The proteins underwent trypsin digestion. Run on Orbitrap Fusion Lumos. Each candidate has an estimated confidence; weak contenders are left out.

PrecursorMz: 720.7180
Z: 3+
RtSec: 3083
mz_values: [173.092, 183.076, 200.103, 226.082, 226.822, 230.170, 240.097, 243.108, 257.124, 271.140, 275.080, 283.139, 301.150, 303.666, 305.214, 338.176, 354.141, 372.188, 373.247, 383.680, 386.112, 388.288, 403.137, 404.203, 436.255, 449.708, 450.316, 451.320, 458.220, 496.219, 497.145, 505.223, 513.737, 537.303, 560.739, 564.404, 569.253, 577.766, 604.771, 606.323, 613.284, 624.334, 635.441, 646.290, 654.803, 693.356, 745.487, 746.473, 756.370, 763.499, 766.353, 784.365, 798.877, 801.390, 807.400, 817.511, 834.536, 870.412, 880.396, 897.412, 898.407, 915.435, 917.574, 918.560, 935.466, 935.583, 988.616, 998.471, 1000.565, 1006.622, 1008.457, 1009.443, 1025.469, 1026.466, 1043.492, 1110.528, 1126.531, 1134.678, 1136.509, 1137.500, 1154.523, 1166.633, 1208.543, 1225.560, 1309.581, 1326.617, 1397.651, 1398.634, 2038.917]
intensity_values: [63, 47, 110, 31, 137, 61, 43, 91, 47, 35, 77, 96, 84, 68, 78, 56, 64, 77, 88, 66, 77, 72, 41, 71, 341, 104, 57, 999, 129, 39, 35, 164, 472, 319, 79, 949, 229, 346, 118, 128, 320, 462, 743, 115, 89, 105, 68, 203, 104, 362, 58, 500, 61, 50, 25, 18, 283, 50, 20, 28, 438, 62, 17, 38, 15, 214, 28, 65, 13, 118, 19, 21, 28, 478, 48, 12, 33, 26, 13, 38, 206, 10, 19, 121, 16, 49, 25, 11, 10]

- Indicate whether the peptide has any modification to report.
  Yep: a TMTpro tag on the N-terminus, carbamidomethylation on C4 and a TMTpro tag on K14.

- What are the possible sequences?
  (tmtpro)-MTSC(cam)NQQATAQALK(tmtpro)
Estimated probability: 99%

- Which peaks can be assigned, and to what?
  173.09: internal AT
200.10: internal QA
243.11: internal NQ
257.12: internal QQ
271.14: internal AQA
275.08: internal C(cam)N
283.14: internal QAT-H2O
301.15: internal QAT
305.21: intact tag
372.19: internal QATA
403.14: internal C(cam)NQ
436.26: b1
451.32: y1
537.30: b2
564.40: y2
606.32: b3-H2O
624.33: b3
635.44: y3
745.49: y4-H2O
746.47: y4-NH3
756.37: a4
763.50: y4
766.35: b4-H2O
784.37: b4
817.51: y5-NH3
834.54: y5
870.41: a5
880.40: b5-H2O
898.41: b5
917.57: y6-H2O
918.56: y6-NH3
935.58: y6
988.62: y7-H2O
998.47: a6
1006.62: y7
1008.46: b6-H2O
1009.44: b6-NH3
1026.47: b6
1126.53: a7
1134.68: y8
1136.51: b7-H2O
1137.50: b7-NH3
1154.52: b7
1208.54: b8-NH3
1225.56: b8
1309.58: b9-NH3
1326.62: b9
1397.65: b10

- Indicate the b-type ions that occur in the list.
  b1, b2, b3, b4, b5, b6, b7, b8, b9 and b10.

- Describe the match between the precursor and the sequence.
  Theoretical m/z 720.7181; mass error -0.1 ppm.